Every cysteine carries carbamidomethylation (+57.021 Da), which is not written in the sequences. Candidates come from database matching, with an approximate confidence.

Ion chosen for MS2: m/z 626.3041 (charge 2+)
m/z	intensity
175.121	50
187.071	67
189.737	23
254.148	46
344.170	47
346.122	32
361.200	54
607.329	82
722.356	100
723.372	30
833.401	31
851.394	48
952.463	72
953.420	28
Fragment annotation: 175.121 = y1, 361.200 = y2, 607.329 = y4, 722.356 = y5, 851.394 = y6, 952.463 = y7, 187.071 = b2, 344.170 = y2-17, 833.401 = y6-18, 346.122 = TED internal
Call: EGITEDFVWR 0.99
Modified residues: none
Elemental formula: C57H82N14O18
Theoretical neutral mass: 1250.5932 Da
Explained intensity: 82%
Backbone bonds with an ion: 7 of 9
Protein match: Penicillin-binding protein 2x (pbpX, P14677)
Position in protein: 316-325
Neutral mass: 1250.594 Da
Stretches of unproven order: E1-G2, F7-V8

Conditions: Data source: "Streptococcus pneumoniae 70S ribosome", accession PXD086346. Organism: Streptococcus pneumoniae TIGR4. Proteolysis was carried out with trypsin. Instrument: Q Exactive HF.